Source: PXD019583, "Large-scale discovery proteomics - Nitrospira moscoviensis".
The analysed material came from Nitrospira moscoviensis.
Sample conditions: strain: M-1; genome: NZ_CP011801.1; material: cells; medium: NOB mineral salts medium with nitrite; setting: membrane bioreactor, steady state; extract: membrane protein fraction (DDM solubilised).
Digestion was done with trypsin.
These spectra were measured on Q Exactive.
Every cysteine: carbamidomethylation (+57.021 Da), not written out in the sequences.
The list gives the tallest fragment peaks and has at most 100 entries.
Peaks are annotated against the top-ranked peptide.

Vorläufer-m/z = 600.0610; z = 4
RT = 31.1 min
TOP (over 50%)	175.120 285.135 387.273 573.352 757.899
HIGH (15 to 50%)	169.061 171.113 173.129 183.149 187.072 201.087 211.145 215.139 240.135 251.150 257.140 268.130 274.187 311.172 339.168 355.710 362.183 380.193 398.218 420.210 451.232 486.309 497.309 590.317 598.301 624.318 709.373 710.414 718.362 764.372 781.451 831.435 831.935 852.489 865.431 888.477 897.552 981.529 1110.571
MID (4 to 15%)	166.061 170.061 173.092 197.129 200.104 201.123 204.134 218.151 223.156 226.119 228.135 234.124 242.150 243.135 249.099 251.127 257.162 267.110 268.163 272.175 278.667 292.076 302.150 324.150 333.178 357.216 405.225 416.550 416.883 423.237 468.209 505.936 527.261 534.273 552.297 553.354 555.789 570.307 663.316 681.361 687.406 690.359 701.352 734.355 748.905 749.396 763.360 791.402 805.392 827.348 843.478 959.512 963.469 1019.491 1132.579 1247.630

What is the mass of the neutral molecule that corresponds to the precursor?
In daltons, 2396.215, from (m/z − 1.00728) × 4.

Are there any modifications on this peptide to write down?
None to report.

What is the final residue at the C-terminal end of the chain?
Residue: arginine (R).

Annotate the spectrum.
* 169.06 = b2-H2O+
* 171.11 = internal-VA
* 173.09 = internal-AE-CO
* 175.12 = y1+
* 187.07 = b2+
* 201.09 = internal-AE
* 215.14 = internal-EL-CO
* 223.16 = internal-LH-CO
* 228.14 = internal-GVA
* 243.14 = internal-EL
* 249.10 = internal-HE-H2O
* 251.15 = internal-LH
* 257.14 = internal-HF-CO
* 257.16 = y2-NH3+
* 267.11 = internal-HE
* 268.13 = b3-H2O+
* 274.19 = y2+
* 278.67 = y4-NH3++
* 285.14 = internal-HF
* 302.15 = internal-FPG
* 339.17 = b4-H2O+
* 355.71 = y5++
* 362.18 = internal-ELH-H2O
* 380.19 = internal-ELH
* 387.27 = y3+
* 398.22 = internal-LHF
* 405.23 = internal-PGLH
* 416.55 = y10+++
* 416.88 = y10+++ isotope
* 451.23 = internal-AELH
* 468.21 = b5-H2O+
* 527.26 = internal-ELHF
* 534.27 = internal-PGLHE
* 555.79 = y9++
* 573.35 = y4+
* 624.32 = y10++
* 663.32 = internal-PGLHEE
* 709.37 = y12++
* 710.41 = y5+
* 718.36 = b7-H2O+
* 757.90 = y13++
* 764.37 = b14-H2O++
* 781.45 = y6+
* 831.44 = y14++
* 831.94 = y14++ isotope
* 852.49 = y7+
* 865.43 = b8-H2O+
* 981.53 = y8+
* 1019.49 = b10-H2O+
* 1110.57 = y9+
* 1132.58 = b11-H2O+
* 1247.63 = y10+

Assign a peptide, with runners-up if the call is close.
EGVAELHFPGLHEEAAHWLVR, probability 99%

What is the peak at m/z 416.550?
That's y10+++ at m/z 416.550, in other words the last 10 residues (HEEAAHWLVR), charge 3+.

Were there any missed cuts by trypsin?
It has none.

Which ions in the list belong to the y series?
y1, y2, y3, y4, y5, y6, y7, y8, y9, y10, y12, y13 and y14.